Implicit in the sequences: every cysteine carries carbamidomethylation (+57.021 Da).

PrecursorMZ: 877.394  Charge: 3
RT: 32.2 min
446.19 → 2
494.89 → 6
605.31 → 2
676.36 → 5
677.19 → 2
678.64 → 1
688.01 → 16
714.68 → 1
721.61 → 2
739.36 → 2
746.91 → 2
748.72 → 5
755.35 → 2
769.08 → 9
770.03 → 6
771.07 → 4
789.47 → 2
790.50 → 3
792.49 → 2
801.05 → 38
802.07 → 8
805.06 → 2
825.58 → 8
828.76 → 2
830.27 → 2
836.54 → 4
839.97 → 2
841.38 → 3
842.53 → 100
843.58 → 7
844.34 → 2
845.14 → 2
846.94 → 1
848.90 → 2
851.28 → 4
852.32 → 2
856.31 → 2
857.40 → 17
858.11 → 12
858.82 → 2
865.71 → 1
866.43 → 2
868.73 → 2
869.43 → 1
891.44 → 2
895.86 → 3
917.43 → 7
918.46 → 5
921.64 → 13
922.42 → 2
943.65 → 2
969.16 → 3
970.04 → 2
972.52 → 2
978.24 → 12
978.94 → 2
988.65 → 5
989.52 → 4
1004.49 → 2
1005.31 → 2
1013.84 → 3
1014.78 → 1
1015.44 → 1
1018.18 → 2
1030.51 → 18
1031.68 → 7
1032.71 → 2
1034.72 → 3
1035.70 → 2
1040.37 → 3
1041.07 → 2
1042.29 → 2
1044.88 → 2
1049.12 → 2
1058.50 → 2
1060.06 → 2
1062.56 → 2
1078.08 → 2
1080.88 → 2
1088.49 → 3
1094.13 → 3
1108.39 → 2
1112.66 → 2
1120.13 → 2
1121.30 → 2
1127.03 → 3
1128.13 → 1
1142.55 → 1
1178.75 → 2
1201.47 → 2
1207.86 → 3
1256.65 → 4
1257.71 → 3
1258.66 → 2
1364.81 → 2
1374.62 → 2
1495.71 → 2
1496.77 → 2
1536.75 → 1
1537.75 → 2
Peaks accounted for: [(676.36, "b5"), (677.19, "b5 13C"), (688.01, "y12^2+"), (789.47, "b6"), (801.05, "y14^2+"), (842.53, "b14^2+"), (857.40, "y15^2+"), (917.43, "b7"), (918.46, "b7 13C"), (921.64, "y16^2+"), (978.24, "y17^2+"), (1030.51, "b8"), (1031.68, "b8 13C"), (1034.72, "y18^2+"), (1062.56, "y9"), (1256.65, "b10"), (1257.71, "b10 13C")]
Proposed peptide: LCCEIIQLPEPTNDDNLADEDR
Match probability: 0.90
Alternative assignments: none close
Chemical formula: C107H172N30O43S2
Calculated mass: 2629.1636 Da
Share of listed intensity explained: 54%
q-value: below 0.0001
Precursor neutral mass: 2629.160 Da
Order taken from the database: L1-E4, P9-E10, P11-N13, D15-R22

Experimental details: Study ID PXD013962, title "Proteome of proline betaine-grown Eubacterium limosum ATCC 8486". Taxon: Eubacterium limosum. Anaerobic cultures harvested at OD600 0.45; cryogrinding, RIPA and urea/thiourea lysis, TCA precipitation, trypsin digestion; 2D LC (high-pH C18, 8 fractions, then low-pH C18) on Orbitrap Fusion with CID/ETD ion-trap MS2. Experimental condition: strain: ATCC 8486; material: cells; medium: defined medium with 50 mM proline betaine; treatment: growth substrate proline betaine. The protease used was trypsin. Mass spectrometer: Orbitrap Fusion. The fragment scans are low resolution (about ±0.5 m/z).